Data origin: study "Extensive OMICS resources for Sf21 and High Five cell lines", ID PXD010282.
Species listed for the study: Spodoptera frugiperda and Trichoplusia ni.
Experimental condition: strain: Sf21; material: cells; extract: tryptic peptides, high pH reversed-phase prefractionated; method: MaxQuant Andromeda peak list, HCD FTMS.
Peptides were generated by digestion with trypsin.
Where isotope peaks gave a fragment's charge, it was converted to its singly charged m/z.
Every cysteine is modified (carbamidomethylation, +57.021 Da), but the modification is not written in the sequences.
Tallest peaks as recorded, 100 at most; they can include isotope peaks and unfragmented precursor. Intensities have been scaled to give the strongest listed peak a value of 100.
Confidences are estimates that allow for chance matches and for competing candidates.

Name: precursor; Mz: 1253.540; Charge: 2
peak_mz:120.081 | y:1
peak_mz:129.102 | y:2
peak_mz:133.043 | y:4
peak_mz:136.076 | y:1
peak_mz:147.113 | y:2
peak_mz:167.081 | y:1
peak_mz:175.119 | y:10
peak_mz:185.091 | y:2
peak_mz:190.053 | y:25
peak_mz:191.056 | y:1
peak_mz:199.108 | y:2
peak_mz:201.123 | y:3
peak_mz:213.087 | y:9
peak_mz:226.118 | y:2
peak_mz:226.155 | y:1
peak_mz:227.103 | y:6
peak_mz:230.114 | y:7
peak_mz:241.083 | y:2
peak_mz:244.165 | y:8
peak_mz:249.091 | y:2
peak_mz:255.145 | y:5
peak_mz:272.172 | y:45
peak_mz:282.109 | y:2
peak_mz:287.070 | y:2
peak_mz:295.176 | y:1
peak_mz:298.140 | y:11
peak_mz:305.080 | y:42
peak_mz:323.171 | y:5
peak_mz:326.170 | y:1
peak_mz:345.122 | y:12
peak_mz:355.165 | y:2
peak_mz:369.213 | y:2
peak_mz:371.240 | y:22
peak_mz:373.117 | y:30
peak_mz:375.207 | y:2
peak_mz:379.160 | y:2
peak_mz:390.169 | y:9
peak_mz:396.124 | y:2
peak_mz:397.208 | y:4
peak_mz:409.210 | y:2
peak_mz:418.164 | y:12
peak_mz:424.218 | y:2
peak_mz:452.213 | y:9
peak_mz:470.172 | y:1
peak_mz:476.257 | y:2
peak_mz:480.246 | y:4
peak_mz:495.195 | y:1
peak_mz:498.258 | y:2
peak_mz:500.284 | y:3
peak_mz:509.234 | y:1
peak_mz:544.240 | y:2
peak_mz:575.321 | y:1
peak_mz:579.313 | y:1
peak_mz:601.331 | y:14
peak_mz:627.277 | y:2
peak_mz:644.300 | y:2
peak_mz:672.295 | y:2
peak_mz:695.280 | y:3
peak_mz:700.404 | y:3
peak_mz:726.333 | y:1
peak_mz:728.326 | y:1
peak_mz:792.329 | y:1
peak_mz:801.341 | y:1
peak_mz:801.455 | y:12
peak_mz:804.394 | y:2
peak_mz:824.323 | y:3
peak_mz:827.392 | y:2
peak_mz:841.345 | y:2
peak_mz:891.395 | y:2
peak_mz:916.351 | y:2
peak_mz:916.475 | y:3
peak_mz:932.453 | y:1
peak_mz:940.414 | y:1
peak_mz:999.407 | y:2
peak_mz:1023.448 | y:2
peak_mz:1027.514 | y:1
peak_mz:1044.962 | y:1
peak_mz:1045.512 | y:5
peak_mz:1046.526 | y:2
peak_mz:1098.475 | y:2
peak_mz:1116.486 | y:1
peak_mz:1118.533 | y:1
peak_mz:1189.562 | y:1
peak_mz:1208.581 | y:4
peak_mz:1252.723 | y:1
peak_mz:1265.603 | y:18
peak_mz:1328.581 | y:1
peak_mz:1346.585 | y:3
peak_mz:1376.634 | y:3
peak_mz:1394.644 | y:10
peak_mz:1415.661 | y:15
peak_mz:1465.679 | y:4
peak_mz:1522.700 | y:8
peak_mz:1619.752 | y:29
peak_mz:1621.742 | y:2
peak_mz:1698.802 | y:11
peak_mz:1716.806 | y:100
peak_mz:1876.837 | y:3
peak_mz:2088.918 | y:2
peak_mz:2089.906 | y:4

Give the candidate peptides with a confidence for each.
(+42.01)-M(+15.99)DLPDCPPGAEGYEDTVTEVPR (0.99)

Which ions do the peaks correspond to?
immonium C(cam) at 133.043 | immonium Y at 136.076 | y1 at 175.119 | PD-CO internal at 185.091 | b1 at 190.053 | b1 iso1 at 191.056 | TV internal at 201.123 | PD internal at 213.087 | PGA internal at 226.118 | b2-CH4SO at 241.083 | y2-NH3 at 255.145 | y2 at 272.172 | b2-H2O at 287.070 | b2 at 305.080 | PPGA internal at 323.171 | DLP internal at 326.170 | y3 at 371.240 | PDC internal at 373.117 | a3 at 390.169 | b3 at 418.164 | PPGAE internal at 452.213 | PDCP internal at 470.172 | y4 at 500.284 | PPGAEG internal at 509.234 | y5 at 601.331 | y6 at 700.404 | y8 at 916.475 | y9-H2O at 1027.514 | y19²⁺ at 1044.962 | y9 at 1045.512 | y10 at 1208.581 | y11 at 1265.603 | y12-H2O at 1376.634 | y12 at 1394.644 | y13 at 1465.679 | y14 at 1522.700 | y15 at 1619.752 | y16-H2O at 1698.802 | y16 at 1716.806 | y17 at 1876.837 | y19 at 2088.918 | y19 iso1 at 2089.906

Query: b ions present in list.
b1, b2 and b3.

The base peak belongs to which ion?
The signal at m/z 1716.806 is annotated y16: the last 16 residues (PPGAEGYEDTVTEVPR), charge 1+.

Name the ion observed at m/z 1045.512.
mz=1045.512; ion=y9; description=the last 9 residues (EDTVTEVPR), charge 1+

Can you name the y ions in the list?
y1, y2, y3, y4, y5, y6, y8, y9, y10, y11, y12, y13, y14, y15, y16, y17 and y19.